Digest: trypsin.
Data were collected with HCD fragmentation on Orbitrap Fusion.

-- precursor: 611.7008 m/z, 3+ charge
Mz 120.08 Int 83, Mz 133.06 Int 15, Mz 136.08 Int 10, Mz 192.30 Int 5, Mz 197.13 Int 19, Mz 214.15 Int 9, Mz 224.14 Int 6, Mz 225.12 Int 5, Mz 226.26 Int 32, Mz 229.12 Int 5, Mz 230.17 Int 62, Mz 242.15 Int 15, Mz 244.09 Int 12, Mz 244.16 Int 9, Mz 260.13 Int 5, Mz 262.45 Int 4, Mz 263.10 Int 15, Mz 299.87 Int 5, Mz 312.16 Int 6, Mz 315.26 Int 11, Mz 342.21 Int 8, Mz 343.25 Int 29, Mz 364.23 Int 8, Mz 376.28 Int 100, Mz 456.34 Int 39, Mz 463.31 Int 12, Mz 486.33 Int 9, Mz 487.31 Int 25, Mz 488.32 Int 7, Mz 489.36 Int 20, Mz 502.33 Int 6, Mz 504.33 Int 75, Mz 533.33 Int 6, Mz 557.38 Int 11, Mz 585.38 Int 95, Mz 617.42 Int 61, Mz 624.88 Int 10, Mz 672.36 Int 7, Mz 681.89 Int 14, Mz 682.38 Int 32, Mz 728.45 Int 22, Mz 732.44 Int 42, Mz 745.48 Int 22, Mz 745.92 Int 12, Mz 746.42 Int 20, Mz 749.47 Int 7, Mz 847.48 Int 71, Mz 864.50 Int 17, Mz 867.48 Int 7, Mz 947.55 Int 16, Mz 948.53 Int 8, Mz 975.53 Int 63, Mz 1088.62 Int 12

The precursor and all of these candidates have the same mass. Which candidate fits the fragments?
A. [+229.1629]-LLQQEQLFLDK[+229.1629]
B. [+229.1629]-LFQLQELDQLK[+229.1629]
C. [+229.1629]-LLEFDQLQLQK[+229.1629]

C, which is [+229.1629]-LLEFDQLQLQK[+229.1629]. Series b and y, matched ions: 4 for A, 6 for B and 11 for C.

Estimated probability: 99%
Peak identities:
mz,ion
376.28,y(1)
504.33,y(2)
617.42,y(3)
745.92,y(10)++
343.25,b(1)
456.34,b(2)
585.38,b(3)
732.44,b(4)
847.48,b(5)
975.53,b(6)
1088.62,b(7)
486.33,y(2)-H2O
487.31,y(2)-NH3
244.16,y(2)-NH3++
728.45,y(4)-NH3
315.26,a(1)
557.38,a(3)
214.15,internal QL-CO
242.15,internal QL
244.09,internal DQ
263.10,internal FD
120.08,imm. F
230.17,intact tag
746.42,y(10)++ isotope